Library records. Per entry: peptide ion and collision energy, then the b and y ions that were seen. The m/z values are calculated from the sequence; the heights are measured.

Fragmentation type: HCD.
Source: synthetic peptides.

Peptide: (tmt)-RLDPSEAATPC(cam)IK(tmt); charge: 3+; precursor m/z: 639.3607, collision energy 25
307.695 : 830 b3^2
325.199 : 20 y3^2
373.725 : 660 y4^2
376.276 : 110 y1
424.249 : 120 y5^2
464.258 : 60 b6^2
489.360 : 70 y2
499.777 : 80 b7^2
535.296 : 240 b8^2
585.819 : 1000 b9^2
649.390 : 70 y3
651.850 : 60 y10^2
714.361 : 40 b11^2
746.443 : 750 y4
770.903 : 40 b12^2
847.491 : 100 y5
918.528 : 40 y6
927.510 : 20 b6
989.565 : 30 y7
998.547 : 30 b7
1069.584 : 80 b8
1170.632 : 240 b9
1302.693 : 290 y10

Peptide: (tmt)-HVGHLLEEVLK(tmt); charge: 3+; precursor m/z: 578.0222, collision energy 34
330.693 : 1000 b4^2
367.229 : 50 b1
376.276 : 400 y1
387.235 : 770 b5^2
443.777 : 280 b6^2
466.298 : 70 b2
489.360 : 600 y2
508.298 : 400 b7^2
523.319 : 130 b3
572.819 : 610 b8^2
588.428 : 300 y3
622.353 : 120 b9^2
660.378 : 260 b4
678.896 : 20 b10^2
717.471 : 290 y4
773.462 : 80 b5
846.513 : 340 y5
886.546 : 20 b6
959.597 : 210 y6
1072.682 : 20 y7
1144.631 : 10 b8

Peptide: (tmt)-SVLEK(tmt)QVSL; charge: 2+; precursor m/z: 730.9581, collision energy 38
132.102 : 10 y1
219.134 : 50 y2
317.202 : 480 b1
318.202 : 40 y3
416.271 : 380 b2
508.331 : 340 b5^2
529.355 : 240 b3
572.361 : 1000 b6^2
572.861 : 400 y8^2
621.895 : 510 b7^2
658.397 : 250 b4
665.411 : 260 b8^2
803.519 : 140 y5
932.561 : 90 y6
1015.655 : 10 b5
1045.646 : 90 y7
1143.714 : 10 b6
1144.714 : 60 y8

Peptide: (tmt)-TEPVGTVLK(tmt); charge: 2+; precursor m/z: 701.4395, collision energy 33
331.218 : 240 b1
376.276 : 480 y1
460.260 : 840 b2
489.360 : 230 y2
588.428 : 140 y3
656.382 : 170 b4
689.476 : 60 y4
746.497 : 230 y5
913.519 : 170 b7
942.619 : 1000 y7
1026.603 : 190 b8
1071.661 : 160 y8

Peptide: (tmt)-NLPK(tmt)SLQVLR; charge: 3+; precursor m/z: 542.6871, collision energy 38
175.119 : 619 y1
288.203 : 39 y2
344.213 : 303 b1
387.271 : 26 y3
456.308 : 158 b4^2
457.297 : 250 b2
499.824 : 237 b5^2
515.330 : 39 y4
536.856 : 26 y7^2
556.366 : 368 b6^2
585.382 : 500 y8^2
620.395 : 1000 b7^2
628.414 : 26 y5
641.924 : 211 y9^2
669.929 : 447 b8^2
715.446 : 66 y6
726.471 : 263 b9^2
1169.757 : 26 y8

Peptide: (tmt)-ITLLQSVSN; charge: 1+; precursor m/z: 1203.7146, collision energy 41
133.061 : 10 y1
220.093 : 20 y2
343.254 : 580 b1
444.302 : 1000 b2
557.386 : 640 b3
670.470 : 320 b4
798.529 : 190 b5
885.561 : 40 b6

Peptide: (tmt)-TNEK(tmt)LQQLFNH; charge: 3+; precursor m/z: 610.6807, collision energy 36
156.077 : 970 y1
270.120 : 200 y2
331.218 : 40 b1
417.188 : 60 y3
466.284 : 260 b4^2
522.826 : 150 b5^2
574.303 : 60 b3
586.856 : 500 b6^2
628.869 : 30 y8^2
650.885 : 1000 b7^2
707.427 : 650 b8^2
780.961 : 290 b9^2
837.983 : 350 b10^2

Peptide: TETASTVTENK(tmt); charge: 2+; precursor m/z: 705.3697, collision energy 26
231.098 : 180 b2
332.145 : 110 b3
376.276 : 180 y1
403.182 : 110 b4
490.214 : 50 b5
490.319 : 250 y2
504.282 : 40 y7^2
590.325 : 100 y9^2
619.361 : 290 y3
690.330 : 40 b7
720.409 : 1000 y4
819.477 : 330 y5
920.525 : 270 y6
1007.557 : 310 y7
1078.594 : 100 y8
1179.642 : 90 y9

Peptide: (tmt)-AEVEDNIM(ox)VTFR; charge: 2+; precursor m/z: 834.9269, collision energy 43
175.119 : 670 y1
301.207 : 550 b1
322.187 : 380 y2
423.235 : 150 y3
430.250 : 1000 b2
522.303 : 210 y4
529.318 : 450 b3
658.361 : 390 b4
773.388 : 920 b5
782.423 : 50 y6
887.431 : 900 b6
1000.515 : 140 b7

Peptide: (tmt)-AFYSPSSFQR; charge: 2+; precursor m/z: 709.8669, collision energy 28
175.119 : 760 y1
301.207 : 1000 b1
303.178 : 60 y2
448.276 : 680 b2
450.246 : 60 y3
537.278 : 60 y4
611.339 : 540 b3
698.371 : 930 b4
721.363 : 540 y6
808.395 : 490 y7
882.456 : 200 b6
969.488 : 310 b7
971.458 : 480 y8
1116.556 : 230 b8
1118.526 : 640 y9
1244.615 : 260 b9